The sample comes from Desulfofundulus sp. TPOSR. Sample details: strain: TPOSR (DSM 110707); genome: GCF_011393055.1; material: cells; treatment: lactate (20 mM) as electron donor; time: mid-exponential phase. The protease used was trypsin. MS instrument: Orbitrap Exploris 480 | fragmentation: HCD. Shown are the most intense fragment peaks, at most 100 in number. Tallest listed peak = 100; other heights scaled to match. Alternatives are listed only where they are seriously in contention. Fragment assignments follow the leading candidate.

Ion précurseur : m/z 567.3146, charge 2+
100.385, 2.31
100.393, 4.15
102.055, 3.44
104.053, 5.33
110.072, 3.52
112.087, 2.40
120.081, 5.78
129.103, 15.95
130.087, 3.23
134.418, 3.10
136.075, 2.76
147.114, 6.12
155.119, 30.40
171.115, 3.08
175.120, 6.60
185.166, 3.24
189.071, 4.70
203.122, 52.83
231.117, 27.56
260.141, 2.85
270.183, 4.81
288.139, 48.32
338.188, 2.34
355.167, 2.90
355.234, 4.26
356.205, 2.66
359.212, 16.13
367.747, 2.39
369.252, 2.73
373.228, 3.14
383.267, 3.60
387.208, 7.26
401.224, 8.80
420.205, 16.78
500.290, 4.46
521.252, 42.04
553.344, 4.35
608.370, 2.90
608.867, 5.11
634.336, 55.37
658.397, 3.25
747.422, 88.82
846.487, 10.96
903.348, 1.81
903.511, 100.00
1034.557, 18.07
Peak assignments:
* 175.120 = y1
* 420.205 = y4
* 521.252 = y5
* 634.336 = y6
* 747.422 = y7
* 846.487 = y8
* 903.511 = y9
* 1034.557 = y10
* 231.117 = b2
* 288.139 = b3
* 387.208 = b4
* 500.290 = b5
* 203.122 = a2
* 260.141 = a3
* 359.212 = a4
* 189.071 = internal MG
* 270.183 = internal GVL
* 383.267 = internal GVLL
* 401.224 = internal MGVL
* 104.053 = imm M
* 112.087 = imm R-NH3
Sequence: VMGVLLTGMGR - 99%
Elemental formula: C48H88N14O13S2
Error: +4.4 ppm
Backbone bonds with an ion: 8 of 10
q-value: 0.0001
Observed mass: 1132.615 Da
Order not fixed by the main ion series: G8-G10